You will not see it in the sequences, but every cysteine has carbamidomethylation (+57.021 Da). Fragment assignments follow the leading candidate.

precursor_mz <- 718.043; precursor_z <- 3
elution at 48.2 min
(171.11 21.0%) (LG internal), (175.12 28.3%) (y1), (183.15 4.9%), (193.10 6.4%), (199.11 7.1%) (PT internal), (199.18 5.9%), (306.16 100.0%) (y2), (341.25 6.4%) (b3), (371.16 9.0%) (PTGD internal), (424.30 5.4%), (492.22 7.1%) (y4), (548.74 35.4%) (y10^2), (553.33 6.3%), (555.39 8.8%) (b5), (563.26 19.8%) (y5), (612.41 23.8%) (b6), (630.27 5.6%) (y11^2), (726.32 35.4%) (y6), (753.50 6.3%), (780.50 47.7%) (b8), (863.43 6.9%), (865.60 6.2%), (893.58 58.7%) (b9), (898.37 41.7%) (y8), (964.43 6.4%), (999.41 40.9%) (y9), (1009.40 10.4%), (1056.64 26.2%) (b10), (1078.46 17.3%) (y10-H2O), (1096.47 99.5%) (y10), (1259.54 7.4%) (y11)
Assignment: KLVTLGPAIYPTGDYAADMR
Est. probability: 99%
Competing matches: none
Modified residues: none; Monoisotopic mass: 2151.1034 Da; Explained intensity: 91%; Backbone bonds with an ion: 13 of 19; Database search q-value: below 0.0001; Protein: 1-acyl-sn-glycerol-3-phosphate acyltransferase (CCNA_01977, A0A0H3C8N9)

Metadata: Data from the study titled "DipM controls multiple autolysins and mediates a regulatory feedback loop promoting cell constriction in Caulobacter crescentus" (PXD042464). Derived from Caulobacter vibrioides. Experimental condition: strain: NA1000 derivative; material: cells; extract: anti-FLAG co-immunoprecipitation after formaldehyde crosslinking. The protease used was trypsin. For these measurements the instrument was Q Exactive Plus and fragmentation was done by HCD.